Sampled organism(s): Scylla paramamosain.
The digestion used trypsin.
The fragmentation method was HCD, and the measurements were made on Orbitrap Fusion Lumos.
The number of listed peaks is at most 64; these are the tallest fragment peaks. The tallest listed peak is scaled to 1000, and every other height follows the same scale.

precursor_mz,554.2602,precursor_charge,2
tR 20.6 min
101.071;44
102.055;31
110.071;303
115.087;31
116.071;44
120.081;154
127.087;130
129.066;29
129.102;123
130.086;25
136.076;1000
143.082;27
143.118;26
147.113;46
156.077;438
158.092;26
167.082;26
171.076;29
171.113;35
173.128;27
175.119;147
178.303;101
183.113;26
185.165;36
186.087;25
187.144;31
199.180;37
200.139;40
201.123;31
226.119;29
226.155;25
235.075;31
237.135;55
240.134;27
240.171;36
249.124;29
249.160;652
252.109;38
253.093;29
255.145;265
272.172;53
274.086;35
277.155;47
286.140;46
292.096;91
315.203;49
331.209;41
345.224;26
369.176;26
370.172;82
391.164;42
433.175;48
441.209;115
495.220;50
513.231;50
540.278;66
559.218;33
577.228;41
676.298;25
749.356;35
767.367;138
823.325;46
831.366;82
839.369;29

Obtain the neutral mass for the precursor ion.
By the relation M = (m/z − 1.00728) × 2, M is 1106.506 Da.

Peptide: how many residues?
Residues: 10.

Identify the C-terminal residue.
Histidine (H).

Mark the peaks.
156.077 -> y1 +H; 255.145 -> y2 +V; 370.172 -> y3 +D; 441.209 -> y4 +A; 540.278 -> y5 +V; 831.366 -> y8 +GSM[+15.9949]; 277.155 -> b2 +YI; 237.135 -> y2-H2O; 767.367 -> y8-CH4SO; 249.160 -> a2; 143.118 -> internal-IG-CO; 171.113 -> internal-IG; 235.075 -> internal-SM[+15.9949]; 274.086 -> internal-GSM[+15.9949]-H2O; 286.140 -> internal-VAD; 292.096 -> internal-GSM[+15.9949]; 391.164 -> internal-GSM[+15.9949]V; 433.175 -> internal-M[+15.9949]VAD; 110.071 -> imm H; 136.076 -> imm Y

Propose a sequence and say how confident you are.
YIGSM[+15.9949]VADVH
Chance of being right: 99%

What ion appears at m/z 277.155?
That peak, m/z 277.155, is b2: the first 2 residues (YI), charge 1+.

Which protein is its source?
Fructose-1,6-bisphosphatase isozyme 2 (FBP, A0A5B9RF27), residues 243 to 252; it is shared, with other genes numbering 1.